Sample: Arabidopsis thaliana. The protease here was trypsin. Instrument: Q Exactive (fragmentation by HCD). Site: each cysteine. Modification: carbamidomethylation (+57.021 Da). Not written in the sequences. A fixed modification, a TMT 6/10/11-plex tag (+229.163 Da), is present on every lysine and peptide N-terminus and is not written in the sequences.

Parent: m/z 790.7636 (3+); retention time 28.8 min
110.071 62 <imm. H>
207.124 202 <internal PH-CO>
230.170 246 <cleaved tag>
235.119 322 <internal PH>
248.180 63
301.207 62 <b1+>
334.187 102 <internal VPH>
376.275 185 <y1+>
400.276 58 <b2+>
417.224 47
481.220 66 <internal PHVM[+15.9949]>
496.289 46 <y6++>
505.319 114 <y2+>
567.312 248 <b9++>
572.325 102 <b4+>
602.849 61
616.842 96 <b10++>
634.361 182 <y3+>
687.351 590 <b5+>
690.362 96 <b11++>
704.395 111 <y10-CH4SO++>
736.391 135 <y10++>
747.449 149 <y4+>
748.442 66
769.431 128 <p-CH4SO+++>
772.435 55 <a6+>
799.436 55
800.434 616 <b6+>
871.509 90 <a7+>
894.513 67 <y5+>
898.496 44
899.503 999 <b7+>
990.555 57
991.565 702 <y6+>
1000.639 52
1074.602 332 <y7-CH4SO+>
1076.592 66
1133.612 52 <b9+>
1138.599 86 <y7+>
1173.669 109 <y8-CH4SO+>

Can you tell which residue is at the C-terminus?
Lysine, written K.

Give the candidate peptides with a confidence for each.
AVGDDIVPHVM[+15.9949]PFIEEK, very strong

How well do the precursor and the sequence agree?
The expected m/z is 790.7642, making the error -0.7 ppm.

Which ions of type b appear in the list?
b1, b2, b4, b5, b6, b7, b9, b10 and b11.

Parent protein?
Importin subunit beta-1 (KPNB1, Q9FJD4), residues 359 to 375.